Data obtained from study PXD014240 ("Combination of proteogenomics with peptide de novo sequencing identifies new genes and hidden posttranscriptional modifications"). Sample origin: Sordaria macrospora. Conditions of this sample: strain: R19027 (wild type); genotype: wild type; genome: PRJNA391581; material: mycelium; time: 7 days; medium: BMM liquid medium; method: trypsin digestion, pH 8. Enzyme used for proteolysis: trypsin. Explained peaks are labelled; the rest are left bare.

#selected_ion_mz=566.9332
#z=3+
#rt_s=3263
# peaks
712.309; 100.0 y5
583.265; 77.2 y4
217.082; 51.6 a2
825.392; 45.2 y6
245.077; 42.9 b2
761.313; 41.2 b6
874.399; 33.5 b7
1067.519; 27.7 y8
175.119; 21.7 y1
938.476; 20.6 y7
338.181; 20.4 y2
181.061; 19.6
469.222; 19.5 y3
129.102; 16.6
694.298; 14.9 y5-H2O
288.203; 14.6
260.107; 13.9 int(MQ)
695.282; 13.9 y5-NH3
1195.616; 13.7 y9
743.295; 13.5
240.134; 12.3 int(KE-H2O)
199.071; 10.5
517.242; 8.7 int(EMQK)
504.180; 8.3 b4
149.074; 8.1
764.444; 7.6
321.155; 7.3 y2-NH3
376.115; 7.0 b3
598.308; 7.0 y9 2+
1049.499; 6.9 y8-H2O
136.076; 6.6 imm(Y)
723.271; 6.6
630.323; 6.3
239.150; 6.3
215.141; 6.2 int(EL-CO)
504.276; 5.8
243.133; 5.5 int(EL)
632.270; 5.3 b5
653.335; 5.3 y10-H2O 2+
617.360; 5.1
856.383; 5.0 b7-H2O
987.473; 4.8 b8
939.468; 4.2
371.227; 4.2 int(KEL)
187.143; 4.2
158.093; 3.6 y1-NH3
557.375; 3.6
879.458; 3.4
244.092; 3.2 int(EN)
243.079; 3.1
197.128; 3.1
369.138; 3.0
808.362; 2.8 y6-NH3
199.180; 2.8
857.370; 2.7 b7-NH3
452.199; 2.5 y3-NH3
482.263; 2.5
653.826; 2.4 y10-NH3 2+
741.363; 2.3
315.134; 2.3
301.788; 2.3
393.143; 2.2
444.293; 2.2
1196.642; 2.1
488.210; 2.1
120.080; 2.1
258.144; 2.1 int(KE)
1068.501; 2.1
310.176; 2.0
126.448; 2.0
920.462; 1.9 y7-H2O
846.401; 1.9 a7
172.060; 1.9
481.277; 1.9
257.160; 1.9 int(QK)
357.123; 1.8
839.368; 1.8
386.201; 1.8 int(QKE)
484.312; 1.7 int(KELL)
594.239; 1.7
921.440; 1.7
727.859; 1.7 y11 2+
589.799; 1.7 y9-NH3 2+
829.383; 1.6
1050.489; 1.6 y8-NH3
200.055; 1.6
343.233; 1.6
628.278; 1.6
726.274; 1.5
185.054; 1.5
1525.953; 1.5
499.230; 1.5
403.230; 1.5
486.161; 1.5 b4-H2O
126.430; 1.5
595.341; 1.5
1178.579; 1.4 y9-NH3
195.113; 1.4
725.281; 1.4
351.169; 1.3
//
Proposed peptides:
* DEMQKELLENMYR - 99%
Modifications: none
Formula: C71H115N19O25S2
Calculated mass: 1697.7753 Da
Backbone bonds with an ion: 11 of 12
Protein's organism: Sordaria macrospora
Order not fixed by the main ion series: D1-E2